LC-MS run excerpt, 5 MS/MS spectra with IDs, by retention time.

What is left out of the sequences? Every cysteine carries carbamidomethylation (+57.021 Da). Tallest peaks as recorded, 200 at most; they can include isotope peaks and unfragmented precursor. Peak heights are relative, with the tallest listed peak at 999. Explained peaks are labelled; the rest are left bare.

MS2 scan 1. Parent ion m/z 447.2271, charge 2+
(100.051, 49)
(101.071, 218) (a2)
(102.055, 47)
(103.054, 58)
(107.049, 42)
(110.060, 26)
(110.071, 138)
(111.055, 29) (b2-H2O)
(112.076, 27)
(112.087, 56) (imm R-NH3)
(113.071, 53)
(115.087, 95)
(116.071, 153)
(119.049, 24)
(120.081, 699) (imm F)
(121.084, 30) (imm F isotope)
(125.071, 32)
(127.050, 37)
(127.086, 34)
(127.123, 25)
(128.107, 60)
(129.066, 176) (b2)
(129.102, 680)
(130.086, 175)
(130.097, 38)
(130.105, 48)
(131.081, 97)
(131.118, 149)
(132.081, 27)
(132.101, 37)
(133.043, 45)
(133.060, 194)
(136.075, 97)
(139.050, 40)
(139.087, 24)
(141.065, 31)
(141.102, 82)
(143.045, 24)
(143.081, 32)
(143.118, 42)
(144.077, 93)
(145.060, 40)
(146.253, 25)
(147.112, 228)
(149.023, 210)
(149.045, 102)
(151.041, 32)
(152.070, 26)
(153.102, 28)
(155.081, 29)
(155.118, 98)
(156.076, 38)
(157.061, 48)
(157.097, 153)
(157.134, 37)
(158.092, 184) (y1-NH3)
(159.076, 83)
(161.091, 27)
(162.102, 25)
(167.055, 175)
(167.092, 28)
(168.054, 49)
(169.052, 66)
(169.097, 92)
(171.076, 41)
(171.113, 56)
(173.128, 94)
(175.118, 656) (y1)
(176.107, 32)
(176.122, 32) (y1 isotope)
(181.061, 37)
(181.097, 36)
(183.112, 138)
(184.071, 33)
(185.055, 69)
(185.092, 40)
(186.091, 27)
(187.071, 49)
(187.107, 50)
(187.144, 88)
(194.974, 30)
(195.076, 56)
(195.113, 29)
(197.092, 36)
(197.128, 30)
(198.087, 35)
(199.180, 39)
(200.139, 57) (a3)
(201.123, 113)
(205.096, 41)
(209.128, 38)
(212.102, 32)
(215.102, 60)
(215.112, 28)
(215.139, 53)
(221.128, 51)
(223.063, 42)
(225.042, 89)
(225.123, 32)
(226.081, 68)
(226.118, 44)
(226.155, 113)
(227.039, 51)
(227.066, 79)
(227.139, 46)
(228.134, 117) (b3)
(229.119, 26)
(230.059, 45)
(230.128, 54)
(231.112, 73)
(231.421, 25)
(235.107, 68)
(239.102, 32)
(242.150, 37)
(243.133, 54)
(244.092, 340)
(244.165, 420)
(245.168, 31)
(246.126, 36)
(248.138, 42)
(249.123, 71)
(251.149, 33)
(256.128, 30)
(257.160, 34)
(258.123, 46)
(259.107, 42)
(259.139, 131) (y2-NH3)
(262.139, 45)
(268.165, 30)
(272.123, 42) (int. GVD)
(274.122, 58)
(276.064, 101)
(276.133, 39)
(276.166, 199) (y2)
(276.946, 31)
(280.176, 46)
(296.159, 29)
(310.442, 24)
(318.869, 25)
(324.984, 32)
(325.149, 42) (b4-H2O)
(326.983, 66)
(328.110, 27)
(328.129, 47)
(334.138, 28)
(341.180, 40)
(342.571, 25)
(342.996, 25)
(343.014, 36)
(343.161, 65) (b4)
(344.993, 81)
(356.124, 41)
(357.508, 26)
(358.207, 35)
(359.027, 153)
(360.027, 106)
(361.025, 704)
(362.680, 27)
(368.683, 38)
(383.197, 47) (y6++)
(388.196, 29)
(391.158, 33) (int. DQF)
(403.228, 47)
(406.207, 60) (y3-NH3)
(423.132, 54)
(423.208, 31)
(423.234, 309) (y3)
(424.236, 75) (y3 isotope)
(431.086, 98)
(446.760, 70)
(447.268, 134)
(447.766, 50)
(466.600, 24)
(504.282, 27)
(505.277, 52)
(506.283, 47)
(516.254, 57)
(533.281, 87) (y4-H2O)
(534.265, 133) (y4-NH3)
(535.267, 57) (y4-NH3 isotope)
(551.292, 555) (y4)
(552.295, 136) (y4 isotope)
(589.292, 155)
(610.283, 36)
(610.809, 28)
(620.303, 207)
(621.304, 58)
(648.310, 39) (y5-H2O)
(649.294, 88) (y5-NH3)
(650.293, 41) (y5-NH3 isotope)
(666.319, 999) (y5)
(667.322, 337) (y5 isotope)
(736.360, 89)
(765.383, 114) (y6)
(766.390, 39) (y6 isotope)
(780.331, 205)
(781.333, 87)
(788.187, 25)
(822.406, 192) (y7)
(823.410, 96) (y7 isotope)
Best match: AGVDQFTR
How sure: confident
Cleavages seen: 7 of 7

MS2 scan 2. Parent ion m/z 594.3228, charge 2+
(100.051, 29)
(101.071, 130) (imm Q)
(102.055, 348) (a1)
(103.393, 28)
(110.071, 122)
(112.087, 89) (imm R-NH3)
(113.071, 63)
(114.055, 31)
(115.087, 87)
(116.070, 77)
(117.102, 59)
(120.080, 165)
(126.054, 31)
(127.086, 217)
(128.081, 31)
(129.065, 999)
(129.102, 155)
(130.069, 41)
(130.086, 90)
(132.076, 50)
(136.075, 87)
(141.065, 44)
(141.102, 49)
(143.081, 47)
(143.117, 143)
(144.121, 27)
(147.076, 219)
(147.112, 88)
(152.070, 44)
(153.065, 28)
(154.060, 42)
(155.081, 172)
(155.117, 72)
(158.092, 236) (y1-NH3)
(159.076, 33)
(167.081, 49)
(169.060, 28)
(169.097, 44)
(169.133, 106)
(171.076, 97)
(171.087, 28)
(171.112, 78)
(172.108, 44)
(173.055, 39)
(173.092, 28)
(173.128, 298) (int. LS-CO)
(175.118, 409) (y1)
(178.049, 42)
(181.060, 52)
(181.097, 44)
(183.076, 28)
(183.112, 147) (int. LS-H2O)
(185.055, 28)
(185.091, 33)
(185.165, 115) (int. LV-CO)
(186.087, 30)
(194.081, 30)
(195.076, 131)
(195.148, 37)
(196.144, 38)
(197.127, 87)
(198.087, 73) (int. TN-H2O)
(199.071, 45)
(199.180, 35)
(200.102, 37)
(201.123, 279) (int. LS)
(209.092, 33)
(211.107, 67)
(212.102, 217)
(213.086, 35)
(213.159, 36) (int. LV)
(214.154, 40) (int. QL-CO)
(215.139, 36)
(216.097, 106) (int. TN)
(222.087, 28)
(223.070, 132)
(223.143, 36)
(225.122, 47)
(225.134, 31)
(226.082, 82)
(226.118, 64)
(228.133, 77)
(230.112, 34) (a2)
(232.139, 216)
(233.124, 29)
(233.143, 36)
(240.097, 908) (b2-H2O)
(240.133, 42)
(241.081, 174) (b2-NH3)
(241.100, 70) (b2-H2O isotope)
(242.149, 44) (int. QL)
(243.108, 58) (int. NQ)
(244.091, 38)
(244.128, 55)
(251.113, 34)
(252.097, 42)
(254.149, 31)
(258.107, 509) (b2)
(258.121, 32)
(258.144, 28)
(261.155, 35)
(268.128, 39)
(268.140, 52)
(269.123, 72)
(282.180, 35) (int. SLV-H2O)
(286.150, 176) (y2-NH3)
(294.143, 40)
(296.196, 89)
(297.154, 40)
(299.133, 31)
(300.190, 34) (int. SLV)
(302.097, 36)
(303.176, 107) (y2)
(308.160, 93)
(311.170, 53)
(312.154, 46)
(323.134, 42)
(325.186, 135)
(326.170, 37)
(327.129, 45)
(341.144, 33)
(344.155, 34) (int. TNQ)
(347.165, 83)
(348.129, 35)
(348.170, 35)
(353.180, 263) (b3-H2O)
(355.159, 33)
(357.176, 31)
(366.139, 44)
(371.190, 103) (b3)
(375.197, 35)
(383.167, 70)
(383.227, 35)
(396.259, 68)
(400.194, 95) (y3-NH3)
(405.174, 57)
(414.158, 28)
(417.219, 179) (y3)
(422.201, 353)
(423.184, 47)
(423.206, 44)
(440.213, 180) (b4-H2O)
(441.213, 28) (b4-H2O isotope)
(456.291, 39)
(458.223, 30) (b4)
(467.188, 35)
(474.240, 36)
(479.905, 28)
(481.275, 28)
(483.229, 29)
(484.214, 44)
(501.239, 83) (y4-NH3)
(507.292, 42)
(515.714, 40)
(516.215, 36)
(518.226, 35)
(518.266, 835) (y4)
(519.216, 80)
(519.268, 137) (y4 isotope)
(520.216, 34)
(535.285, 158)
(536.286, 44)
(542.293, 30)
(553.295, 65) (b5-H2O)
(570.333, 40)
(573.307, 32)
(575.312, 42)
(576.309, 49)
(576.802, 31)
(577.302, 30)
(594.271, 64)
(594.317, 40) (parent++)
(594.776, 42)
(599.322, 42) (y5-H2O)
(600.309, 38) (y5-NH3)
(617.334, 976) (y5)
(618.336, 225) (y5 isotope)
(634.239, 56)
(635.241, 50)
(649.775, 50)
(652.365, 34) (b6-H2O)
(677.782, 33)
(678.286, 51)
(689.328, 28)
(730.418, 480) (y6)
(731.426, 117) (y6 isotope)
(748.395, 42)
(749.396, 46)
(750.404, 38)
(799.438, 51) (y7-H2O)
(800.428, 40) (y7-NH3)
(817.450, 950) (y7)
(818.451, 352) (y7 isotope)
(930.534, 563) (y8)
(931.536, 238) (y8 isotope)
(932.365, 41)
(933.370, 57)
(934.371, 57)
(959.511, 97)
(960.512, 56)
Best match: EQLSLVTNQR
How sure: confident
Cleavages seen: 8 of 9

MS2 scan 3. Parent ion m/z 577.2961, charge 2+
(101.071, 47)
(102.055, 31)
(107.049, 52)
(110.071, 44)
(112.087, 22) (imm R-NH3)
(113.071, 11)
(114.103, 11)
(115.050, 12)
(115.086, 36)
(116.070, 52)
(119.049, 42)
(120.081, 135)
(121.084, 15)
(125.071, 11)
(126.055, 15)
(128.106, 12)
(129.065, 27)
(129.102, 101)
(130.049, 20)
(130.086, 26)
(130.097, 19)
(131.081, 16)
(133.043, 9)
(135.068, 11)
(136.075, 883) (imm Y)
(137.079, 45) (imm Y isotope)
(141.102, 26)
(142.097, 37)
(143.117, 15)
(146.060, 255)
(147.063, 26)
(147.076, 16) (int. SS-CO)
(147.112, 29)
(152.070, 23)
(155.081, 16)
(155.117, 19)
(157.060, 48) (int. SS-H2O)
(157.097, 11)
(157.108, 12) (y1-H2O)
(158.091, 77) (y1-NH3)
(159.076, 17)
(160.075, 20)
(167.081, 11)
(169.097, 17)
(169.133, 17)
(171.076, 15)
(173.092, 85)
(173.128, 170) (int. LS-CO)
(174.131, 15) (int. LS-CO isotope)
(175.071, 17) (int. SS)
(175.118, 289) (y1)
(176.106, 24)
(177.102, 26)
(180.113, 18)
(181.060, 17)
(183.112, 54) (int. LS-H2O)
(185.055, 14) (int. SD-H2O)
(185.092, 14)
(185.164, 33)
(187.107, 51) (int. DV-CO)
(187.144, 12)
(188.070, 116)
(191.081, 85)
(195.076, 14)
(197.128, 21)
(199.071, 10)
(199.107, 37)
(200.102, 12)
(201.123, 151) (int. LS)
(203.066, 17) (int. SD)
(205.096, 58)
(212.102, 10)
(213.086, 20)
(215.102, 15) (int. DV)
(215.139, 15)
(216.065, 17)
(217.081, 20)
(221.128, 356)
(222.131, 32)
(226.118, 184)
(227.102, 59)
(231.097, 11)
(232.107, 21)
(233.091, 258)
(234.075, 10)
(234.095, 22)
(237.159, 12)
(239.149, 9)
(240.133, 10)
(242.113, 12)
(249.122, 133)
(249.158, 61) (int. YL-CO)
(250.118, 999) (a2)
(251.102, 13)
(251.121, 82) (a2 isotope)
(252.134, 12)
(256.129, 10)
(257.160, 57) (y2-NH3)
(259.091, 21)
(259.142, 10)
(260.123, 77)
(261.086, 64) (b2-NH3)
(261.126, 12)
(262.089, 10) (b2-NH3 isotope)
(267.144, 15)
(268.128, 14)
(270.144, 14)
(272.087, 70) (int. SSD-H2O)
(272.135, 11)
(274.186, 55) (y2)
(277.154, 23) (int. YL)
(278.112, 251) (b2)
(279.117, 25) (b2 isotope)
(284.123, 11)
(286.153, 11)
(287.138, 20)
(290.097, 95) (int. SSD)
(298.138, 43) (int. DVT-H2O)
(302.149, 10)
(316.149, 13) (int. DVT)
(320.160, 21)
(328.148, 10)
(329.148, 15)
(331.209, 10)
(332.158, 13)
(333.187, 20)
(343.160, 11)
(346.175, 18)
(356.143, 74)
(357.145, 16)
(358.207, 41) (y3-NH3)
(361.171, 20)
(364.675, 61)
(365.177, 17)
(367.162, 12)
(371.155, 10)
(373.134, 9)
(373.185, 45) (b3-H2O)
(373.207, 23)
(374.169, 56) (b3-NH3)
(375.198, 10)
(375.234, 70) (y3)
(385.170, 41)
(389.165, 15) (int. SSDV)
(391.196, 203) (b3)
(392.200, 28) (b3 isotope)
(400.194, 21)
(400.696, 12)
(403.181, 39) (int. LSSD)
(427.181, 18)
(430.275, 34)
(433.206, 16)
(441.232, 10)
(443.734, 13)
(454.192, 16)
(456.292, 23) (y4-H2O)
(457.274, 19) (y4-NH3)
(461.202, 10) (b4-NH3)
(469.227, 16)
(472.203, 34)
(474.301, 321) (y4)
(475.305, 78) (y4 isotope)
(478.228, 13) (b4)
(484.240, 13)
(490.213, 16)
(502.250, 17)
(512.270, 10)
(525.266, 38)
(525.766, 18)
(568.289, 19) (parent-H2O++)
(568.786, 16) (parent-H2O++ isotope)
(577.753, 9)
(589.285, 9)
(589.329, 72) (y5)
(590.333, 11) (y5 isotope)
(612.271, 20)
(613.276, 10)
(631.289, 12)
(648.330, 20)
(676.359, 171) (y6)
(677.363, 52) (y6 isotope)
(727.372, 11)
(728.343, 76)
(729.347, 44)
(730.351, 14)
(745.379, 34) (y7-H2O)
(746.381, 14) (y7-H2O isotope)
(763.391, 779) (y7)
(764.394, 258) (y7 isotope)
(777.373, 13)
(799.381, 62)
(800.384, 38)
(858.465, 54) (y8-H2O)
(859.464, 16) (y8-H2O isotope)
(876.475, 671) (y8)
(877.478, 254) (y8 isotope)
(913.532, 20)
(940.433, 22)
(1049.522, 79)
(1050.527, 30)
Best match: NYLSSDVTVR
How sure: confident
Cleavages seen: 8 of 9

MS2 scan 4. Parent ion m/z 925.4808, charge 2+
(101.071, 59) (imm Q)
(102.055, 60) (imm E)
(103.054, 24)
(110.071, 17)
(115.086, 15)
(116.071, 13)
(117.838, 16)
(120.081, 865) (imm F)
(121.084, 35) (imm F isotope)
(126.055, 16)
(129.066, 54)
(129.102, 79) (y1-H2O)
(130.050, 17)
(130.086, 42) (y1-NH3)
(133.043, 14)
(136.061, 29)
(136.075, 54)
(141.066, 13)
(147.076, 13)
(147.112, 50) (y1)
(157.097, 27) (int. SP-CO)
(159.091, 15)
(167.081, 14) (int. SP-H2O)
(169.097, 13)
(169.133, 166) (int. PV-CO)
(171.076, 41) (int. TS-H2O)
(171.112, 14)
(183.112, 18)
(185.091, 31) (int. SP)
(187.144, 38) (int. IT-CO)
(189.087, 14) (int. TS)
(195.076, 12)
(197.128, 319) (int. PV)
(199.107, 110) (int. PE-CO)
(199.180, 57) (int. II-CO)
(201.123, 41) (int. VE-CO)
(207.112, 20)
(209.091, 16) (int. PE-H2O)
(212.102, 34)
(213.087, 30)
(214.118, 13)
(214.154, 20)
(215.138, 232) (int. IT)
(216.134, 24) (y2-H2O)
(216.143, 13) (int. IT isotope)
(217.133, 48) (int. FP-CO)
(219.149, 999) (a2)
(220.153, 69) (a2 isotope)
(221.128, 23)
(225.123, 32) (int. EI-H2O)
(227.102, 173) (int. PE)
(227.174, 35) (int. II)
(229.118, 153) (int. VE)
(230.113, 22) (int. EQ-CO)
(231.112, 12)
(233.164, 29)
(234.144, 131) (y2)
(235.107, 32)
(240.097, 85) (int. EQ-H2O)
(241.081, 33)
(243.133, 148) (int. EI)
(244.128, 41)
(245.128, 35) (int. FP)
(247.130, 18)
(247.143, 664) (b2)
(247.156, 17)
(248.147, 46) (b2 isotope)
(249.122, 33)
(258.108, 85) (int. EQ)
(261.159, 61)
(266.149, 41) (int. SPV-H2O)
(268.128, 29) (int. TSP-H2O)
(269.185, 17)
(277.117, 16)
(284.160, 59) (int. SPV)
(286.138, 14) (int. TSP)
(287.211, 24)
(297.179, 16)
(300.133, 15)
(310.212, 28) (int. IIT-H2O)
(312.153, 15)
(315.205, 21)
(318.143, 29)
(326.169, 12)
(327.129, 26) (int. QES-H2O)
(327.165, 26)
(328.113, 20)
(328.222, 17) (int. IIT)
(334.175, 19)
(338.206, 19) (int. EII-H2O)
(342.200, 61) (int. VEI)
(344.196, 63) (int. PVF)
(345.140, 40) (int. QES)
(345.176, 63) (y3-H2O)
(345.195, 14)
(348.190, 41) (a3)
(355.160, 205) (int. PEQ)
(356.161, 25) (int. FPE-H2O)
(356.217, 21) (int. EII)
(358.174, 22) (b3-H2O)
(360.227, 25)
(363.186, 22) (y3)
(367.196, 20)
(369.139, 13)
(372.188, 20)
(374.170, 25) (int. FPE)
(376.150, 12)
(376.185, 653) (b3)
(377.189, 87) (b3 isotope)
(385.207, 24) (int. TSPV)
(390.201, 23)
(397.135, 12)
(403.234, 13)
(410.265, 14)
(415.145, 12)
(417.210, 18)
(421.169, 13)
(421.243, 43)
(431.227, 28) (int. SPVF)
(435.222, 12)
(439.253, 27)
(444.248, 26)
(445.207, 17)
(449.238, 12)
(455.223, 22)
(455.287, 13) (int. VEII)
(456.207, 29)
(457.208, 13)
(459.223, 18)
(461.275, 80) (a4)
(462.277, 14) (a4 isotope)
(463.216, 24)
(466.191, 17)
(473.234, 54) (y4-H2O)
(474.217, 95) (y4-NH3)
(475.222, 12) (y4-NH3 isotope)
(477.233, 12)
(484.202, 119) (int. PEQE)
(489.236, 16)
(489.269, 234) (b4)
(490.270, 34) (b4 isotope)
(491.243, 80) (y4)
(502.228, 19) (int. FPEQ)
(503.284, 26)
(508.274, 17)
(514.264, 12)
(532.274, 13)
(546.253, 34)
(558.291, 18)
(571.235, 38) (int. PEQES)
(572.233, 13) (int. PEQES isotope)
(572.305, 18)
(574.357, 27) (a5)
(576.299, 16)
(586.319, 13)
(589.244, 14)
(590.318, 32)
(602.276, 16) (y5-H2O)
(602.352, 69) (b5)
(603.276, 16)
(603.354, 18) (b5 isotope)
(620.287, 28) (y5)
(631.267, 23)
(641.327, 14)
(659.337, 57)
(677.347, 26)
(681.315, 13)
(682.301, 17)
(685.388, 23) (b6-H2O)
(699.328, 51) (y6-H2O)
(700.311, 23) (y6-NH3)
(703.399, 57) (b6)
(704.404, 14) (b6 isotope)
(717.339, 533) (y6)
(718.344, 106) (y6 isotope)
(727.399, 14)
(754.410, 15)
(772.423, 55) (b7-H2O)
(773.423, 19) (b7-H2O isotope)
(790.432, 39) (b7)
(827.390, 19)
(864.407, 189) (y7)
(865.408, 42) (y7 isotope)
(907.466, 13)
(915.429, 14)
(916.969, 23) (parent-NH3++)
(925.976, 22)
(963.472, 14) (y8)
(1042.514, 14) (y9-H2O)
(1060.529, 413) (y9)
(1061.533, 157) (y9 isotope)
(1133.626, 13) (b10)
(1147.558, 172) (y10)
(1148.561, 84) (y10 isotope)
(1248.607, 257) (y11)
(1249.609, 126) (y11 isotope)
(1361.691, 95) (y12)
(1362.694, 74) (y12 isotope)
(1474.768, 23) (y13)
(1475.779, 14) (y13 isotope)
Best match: FVEIITSPVFPEQESK
How sure: confident
Cleavages seen: 14 of 15

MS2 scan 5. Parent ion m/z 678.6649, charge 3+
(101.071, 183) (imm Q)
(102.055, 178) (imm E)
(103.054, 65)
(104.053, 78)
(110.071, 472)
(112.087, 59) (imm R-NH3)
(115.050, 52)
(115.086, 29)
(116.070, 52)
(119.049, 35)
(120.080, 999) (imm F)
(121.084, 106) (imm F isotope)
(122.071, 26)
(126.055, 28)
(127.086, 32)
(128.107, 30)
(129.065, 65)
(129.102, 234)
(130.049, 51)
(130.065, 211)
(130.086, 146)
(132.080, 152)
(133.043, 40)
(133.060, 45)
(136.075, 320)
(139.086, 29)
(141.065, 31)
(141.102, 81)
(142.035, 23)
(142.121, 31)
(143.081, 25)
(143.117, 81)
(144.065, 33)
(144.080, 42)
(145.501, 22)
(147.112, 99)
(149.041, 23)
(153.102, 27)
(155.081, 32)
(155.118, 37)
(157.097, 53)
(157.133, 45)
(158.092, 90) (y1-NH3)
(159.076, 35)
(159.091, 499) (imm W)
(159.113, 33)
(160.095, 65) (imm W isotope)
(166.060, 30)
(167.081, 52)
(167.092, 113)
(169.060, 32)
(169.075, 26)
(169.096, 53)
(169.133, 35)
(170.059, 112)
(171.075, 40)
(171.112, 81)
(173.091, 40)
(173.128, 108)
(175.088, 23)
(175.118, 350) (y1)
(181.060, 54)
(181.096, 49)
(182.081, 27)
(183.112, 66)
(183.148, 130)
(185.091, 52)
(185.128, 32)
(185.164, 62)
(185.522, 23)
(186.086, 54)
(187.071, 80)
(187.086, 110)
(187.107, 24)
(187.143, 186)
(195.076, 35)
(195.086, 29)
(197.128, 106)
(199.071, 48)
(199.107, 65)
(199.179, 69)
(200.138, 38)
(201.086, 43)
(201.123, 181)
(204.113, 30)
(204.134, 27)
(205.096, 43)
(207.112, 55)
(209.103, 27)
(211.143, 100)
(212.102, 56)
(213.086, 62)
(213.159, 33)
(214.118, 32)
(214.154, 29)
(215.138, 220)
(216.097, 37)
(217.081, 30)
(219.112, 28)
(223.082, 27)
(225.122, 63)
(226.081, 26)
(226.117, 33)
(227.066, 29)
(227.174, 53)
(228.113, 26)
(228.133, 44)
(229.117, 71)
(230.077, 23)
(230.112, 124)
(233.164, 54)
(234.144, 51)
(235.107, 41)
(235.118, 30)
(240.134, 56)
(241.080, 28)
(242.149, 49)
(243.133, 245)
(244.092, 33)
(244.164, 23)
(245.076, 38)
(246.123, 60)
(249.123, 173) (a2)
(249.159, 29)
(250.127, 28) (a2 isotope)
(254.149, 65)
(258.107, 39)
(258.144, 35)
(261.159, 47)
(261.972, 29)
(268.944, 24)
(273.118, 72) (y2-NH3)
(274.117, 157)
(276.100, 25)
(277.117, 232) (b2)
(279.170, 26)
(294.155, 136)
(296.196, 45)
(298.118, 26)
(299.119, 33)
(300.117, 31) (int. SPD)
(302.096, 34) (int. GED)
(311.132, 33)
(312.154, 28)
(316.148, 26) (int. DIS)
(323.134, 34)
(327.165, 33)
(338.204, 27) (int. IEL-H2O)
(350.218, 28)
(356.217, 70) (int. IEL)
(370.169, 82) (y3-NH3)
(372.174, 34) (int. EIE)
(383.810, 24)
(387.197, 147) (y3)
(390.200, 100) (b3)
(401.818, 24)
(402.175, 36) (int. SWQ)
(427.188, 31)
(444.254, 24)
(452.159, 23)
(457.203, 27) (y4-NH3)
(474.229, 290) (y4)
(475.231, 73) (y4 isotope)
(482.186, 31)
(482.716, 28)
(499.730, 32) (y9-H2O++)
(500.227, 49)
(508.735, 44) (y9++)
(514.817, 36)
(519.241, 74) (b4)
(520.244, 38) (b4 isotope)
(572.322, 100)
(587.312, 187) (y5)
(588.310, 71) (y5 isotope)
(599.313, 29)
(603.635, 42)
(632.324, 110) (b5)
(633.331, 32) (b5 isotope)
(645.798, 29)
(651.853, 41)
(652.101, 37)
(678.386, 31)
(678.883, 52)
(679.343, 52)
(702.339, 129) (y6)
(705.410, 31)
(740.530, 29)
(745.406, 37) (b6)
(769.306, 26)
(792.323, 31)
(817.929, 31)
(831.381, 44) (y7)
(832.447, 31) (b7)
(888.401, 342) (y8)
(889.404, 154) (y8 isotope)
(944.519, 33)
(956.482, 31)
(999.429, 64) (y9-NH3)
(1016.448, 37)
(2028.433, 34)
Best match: FEIELLSWQGEDISPDR
How sure: confident
Cleavages seen: 14 of 16

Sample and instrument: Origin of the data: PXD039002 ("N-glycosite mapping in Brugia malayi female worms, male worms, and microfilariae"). Organism of origin: Brugia malayi. Sample conditions: material: microfilariae; time: microfilariae; treatment: PNGase F deglycosylation in 18O water; extract: total tryptic peptides (no enrichment). For digestion, trypsin was used. Acquisition: HCD on Q Exactive.